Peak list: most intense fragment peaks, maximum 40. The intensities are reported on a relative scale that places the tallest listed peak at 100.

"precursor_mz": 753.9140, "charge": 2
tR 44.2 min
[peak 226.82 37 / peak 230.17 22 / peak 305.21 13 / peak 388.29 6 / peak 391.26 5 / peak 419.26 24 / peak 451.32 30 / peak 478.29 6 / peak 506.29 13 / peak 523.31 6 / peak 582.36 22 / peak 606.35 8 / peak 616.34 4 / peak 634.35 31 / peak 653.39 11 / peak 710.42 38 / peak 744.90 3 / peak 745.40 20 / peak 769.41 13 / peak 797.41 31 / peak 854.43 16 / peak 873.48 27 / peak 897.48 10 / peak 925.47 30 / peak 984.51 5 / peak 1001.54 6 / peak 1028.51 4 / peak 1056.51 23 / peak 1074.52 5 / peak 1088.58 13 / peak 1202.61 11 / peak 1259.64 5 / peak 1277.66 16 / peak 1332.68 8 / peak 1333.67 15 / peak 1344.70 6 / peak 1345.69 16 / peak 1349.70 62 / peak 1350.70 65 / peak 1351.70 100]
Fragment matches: 305.21 is cleaved tag, 391.26 is a1, 419.26 is b1, 451.32 is y1, 478.29 is a2, 506.29 is b2, 582.36 is y2, 606.35 is a3, 616.34 is b3-H2O, 634.35 is b3, 653.39 is y3, 710.42 is y4, 744.90 is parent-H2O(2+), 745.40 is parent-NH3(2+), 769.41 is a4, 797.41 is b4, 854.43 is b5, 873.48 is y5, 897.48 is a6, 925.47 is b6, 984.51 is y6-NH3, 1001.54 is y6, 1028.51 is a7, 1056.51 is b7, 1088.58 is y7
Peptide call: [+304.2071]-NSQYGAMK[+304.2071], 0.99
Mods: a TMTpro tag on the N-terminus and a TMTpro tag on K8; Elemental formula: C53[13C]14H109N13[15N]4O19S; Precursor mass error: -1.5 ppm; Measured neutral mass: 1505.813 Da; Residues the ladder does not order: none

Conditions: Enzyme used for proteolysis: trypsin. For these measurements the instrument was Orbitrap Fusion Lumos.